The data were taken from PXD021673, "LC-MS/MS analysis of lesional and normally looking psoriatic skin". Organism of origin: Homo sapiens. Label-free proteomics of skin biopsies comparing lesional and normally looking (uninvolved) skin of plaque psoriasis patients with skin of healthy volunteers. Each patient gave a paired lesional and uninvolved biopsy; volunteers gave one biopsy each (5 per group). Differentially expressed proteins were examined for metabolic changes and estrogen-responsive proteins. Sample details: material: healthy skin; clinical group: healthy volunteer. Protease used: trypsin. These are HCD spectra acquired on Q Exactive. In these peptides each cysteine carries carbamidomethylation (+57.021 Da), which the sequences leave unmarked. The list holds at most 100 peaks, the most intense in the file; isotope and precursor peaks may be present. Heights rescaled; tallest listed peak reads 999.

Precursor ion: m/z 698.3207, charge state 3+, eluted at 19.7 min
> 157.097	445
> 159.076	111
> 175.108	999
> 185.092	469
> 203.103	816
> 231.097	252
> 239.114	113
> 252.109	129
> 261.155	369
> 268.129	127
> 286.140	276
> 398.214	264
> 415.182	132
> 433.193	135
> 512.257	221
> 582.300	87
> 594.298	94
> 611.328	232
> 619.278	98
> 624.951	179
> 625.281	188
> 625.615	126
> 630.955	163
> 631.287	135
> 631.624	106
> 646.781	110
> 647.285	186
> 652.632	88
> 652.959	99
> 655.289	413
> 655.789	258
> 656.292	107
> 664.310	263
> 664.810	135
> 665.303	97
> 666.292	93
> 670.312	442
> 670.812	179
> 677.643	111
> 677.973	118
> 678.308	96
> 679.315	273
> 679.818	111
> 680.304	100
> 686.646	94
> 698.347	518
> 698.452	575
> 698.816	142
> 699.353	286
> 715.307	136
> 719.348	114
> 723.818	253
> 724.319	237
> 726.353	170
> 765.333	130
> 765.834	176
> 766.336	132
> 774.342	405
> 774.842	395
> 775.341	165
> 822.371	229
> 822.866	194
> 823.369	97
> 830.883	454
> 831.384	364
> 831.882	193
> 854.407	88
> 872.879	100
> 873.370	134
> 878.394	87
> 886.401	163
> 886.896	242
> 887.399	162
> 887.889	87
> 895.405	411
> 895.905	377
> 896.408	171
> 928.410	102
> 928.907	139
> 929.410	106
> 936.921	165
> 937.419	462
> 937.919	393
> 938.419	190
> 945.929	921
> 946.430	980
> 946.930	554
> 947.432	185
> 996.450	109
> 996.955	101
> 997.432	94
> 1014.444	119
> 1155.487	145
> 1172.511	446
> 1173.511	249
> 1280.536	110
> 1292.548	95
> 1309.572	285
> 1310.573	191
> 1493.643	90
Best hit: TTTEITHHGTCQDVNHNK
Certainty: 99%
Modified residues: only the fixed ones
Matched intensity: 72%
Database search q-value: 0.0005
Protein: Desmoplakin (DSP, P15924)
Order taken from the database: G9-T10, N17-K18
Peak annotations:
- 159.076: internal-GT
- 175.108: a2
- 185.092: b2-H2O
- 203.103: b2
- 231.097: internal-TE
- 239.114: internal-TH
- 252.109: internal-NH
- 261.155: y2
- 286.140: b3-H2O
- 398.214: y3
- 415.182: b4-H2O
- 433.193: b4
- 512.257: y4
- 594.298: y5-NH3
- 611.328: y5
- 630.955: y16^3+
- 631.287: y16^3+ isotope
- 631.624: y16^3+ 2nd isotope
- 646.781: y11-NH3^2+
- 655.289: y11^2+
- 655.789: y11^2+ isotope
- 656.292: y11^2+ 2nd isotope
- 715.307: y12-NH3^2+
- 723.818: y12^2+
- 724.319: y12^2+ isotope
- 726.353: y6
- 765.333: y13-H2O^2+
- 765.834: y13-NH3^2+
- 766.336: y13-NH3^2+ isotope
- 774.342: y13^2+
- 774.842: y13^2+ isotope
- 775.341: y13^2+ 2nd isotope
- 822.371: y14-NH3^2+
- 822.866: y14-NH3^2+ isotope
- 823.369: y14-NH3^2+ 2nd isotope
- 830.883: y14^2+
- 831.384: y14^2+ isotope
- 831.882: y14^2+ 2nd isotope
- 854.407: y7
- 886.401: y15-H2O^2+
- 886.896: y15-NH3^2+
- 887.399: y15-NH3^2+ isotope
- 895.405: y15^2+
- 895.905: y15^2+ isotope
- 896.408: y15^2+ 2nd isotope
- 936.921: y16-H2O^2+
- 937.419: y16-NH3^2+
- 937.919: y16-NH3^2+ isotope
- 938.419: y16-NH3^2+ 2nd isotope
- 945.929: y16^2+
- 946.430: y16^2+ isotope
- 946.930: y16^2+ 2nd isotope
- 947.432: y16^2+ 3rd isotope
- 996.450: y17^2+
- 996.955: y17^2+ isotope
- 1014.444: y8
- 1155.487: y10-NH3
- 1172.511: y10
- 1173.511: y10 isotope
- 1292.548: y11-NH3
- 1309.572: y11
- 1310.573: y11 isotope